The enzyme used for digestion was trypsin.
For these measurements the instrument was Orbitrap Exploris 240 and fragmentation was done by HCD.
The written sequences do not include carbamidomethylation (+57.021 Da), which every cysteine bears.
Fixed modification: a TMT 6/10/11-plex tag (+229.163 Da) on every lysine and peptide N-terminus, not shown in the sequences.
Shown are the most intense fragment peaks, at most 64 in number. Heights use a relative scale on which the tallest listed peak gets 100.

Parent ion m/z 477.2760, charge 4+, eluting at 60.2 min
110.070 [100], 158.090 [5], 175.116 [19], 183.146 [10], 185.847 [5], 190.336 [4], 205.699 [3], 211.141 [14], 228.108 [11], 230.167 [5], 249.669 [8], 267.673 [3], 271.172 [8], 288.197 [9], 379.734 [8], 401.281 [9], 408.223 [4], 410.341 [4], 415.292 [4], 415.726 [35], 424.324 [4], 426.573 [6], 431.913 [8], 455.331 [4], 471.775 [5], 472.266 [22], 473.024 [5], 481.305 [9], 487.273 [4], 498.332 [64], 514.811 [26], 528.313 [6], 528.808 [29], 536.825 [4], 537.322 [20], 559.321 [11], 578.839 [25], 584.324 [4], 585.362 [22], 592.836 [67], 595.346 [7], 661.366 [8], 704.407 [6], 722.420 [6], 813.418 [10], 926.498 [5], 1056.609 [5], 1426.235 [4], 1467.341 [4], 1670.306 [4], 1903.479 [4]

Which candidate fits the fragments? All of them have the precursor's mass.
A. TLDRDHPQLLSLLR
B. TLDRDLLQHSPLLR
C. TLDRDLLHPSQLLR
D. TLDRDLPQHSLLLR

B (TLDRDLLQHSPLLR).

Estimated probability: 99%
Peak labels: 110.070 [immonium H], 592.836 [b8(2+)], 498.332 [y4], 415.726 [b5(2+)], 528.808 [b7(2+)], 585.362 [y5], 472.266 [b6(2+)], 175.116 [y1], 211.141 [internal PL], 559.321 [b3], 183.146 [internal PL-CO], 813.418 [b5-NH3], 401.281 [y3], 481.305 [y4-NH3], 288.197 [y2], 249.669 [y4(2+)], 271.172 [y2-NH3], 661.366 [b9(2+)], 722.420 [y6], 704.407 [y6-H2O], 158.090 [y1-NH3], 926.498 [b6-NH3], 1056.609 [b7], 230.167 [tag ion], 584.324 [b8-NH3(2+)]